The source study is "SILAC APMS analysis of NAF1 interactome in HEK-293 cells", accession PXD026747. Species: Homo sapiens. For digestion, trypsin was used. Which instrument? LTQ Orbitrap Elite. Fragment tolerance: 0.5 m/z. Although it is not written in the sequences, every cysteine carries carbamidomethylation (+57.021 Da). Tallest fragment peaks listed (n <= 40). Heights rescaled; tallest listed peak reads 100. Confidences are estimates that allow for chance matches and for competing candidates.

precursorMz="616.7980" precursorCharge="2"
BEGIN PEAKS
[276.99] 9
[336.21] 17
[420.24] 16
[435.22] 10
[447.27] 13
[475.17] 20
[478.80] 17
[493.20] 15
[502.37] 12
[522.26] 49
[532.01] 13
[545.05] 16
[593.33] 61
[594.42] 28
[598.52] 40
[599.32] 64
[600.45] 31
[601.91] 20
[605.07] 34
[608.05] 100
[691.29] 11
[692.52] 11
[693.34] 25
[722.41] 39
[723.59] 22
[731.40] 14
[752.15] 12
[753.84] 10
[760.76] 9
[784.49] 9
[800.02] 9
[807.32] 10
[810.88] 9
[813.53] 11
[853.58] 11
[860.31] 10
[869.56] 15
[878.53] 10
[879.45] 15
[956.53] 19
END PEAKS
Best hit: EFSFEAWNAK(+4) (secure, 99%)
Formula: C58H73[2H]4N13O17
Share of listed intensity explained: 51%
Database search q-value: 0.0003
Precursor neutral mass: 1231.581 Da
Residues the ladder does not order: E1-F2, W7-K10
Annotation: y4 522.26; y5 593.33; y6 722.41; y7 869.56; y7^2 435.22; y8 956.53; y8^2 478.80; b2 276.99; b4-H2O 493.20; b6-H2O 693.34; b7-H2O 879.45; y3 or a3 336.21; precursor-H2O^2 608.05; y5 iso1 594.42; y6 iso1 723.59